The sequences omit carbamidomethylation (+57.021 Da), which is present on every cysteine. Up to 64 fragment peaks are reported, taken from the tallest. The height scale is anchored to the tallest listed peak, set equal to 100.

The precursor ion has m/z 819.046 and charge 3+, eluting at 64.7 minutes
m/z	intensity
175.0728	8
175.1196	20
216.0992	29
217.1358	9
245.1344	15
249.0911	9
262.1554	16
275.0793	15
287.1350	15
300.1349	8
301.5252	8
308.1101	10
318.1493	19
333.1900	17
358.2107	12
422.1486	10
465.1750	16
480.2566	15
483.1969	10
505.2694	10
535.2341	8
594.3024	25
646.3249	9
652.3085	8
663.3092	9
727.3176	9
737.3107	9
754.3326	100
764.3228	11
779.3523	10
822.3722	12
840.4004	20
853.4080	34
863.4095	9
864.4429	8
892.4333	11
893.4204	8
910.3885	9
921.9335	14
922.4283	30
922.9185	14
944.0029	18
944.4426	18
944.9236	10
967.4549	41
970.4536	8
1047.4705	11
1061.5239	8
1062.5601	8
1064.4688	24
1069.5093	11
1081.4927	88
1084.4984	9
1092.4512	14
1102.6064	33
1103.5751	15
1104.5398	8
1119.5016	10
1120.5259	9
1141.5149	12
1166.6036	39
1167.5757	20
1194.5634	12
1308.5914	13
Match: FSTM(+15.99)PFLFCNINNVCNFASR
P(correct): 99%
Competing matches: none
Theoretical neutral mass: 2454.0919 Da
Matched intensity: 50%
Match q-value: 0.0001
Organism: Homo sapiens
Neutral mass: 2454.116 Da
Order taken from the database: F1-M4, P5-F6, F8-C9
Matched peaks:
175.0728	8	?
175.1196	20	y1
216.0992	29	?
217.1358	9	?
245.1344	15	?
249.0911	9	int. TM(+15.99)
262.1554	16	y2
275.0793	15	?
287.1350	15	?
300.1349	8	?
301.5252	8	?
308.1101	10	int. FC
318.1493	19	b3-H2O
333.1900	17	y3
358.2107	12	?
422.1486	10	int. FCN
465.1750	16	b4-H2O
480.2566	15	y4
483.1969	10	b4
505.2694	10	?
535.2341	8	int. LFCN
594.3024	25	y5
646.3249	9	?
652.3085	8	?
663.3092	9	?
727.3176	9	b6
737.3107	9	y6-NH3
754.3326	100	y6
764.3228	11	?
779.3523	10	?
822.3722	12	b7-H2O
840.4004	20	b7
853.4080	34	y7
863.4095	9	?
864.4429	8	?
892.4333	11	?
893.4204	8	?
910.3885	9	?
921.9335	14	?
922.4283	30	?
922.9185	14	?
944.0029	18	?
944.4426	18	?
944.9236	10	?
967.4549	41	y8
970.4536	8	?
1047.4705	11	?
1061.5239	8	?
1062.5601	8	?
1064.4688	24	y9-NH3
1069.5093	11	?
1081.4927	88	y9
1084.4984	9	?
1092.4512	14	?
1102.6064	33	?
1103.5751	15	?
1104.5398	8	?
1119.5016	10	?
1120.5259	9	?
1141.5149	12	?
1166.6036	39	?
1167.5757	20	?
1194.5634	12	y10
1308.5914	13	y11

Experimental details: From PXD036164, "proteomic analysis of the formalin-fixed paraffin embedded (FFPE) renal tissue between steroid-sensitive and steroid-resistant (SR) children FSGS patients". The biological source of the sample is Homo sapiens. Protease used: trypsin. Fragmentation by HCD; spectra measured on Q Exactive HF.